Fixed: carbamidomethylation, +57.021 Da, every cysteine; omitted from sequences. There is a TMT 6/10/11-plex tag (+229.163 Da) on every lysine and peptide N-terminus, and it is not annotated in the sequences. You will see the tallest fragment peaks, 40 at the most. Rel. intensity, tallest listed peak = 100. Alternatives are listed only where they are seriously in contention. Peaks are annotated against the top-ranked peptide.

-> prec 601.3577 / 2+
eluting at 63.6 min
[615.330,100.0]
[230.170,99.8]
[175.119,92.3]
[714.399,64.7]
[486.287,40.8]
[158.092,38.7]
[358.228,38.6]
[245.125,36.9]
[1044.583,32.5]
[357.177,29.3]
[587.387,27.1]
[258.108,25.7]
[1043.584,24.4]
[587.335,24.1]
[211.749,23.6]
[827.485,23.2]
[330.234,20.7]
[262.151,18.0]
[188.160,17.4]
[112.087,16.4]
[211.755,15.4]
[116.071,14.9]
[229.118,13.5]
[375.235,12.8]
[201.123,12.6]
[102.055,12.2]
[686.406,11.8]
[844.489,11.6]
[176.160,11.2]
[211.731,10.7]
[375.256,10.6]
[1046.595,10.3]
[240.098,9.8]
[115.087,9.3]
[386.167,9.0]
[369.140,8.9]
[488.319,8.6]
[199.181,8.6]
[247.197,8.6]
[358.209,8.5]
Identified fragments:
- 175.12: y1
- 262.15: y2
- 375.24: y3
- 488.32: y4
- 587.39: y5
- 844.49: y7
- 358.23: b1
- 486.29: b2
- 615.33: b3
- 714.40: b4
- 827.49: b5
- 158.09: y1-NH3
- 245.13: y2-NH3
- 358.21: y3-NH3
- 330.23: a1
- 587.34: a3
- 686.41: a4
- 201.12: int(LS)
- 229.12: int(EV)
- 240.10: int(QE-H2O)
- 258.11: int(QE)
- 357.18: int(QEV)
- 102.06: imm. E
- 112.09: imm. R-NH3
- 230.17: intact tag
Peptide: QQEVLLSR (99%)
Share of listed intensity explained: 79% | Bond coverage: 7 of 7 | Protein's organism: Drosophila melanogaster | Observed mass: 1200.701 Da

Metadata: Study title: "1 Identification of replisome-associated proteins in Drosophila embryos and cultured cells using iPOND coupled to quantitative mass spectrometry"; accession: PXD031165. Species: Drosophila melanogaster. Sample conditions: material: whole embryos; time: 3-5 h after egg laying (post-MZT); extract: iPOND streptavidin pull-down of EdU-labelled nascent chromatin; multiplexed conditions: EdU pulse and thymidine chase replicates. The proteins were cleaved with trypsin. The spectra were recorded with HCD fragmentation.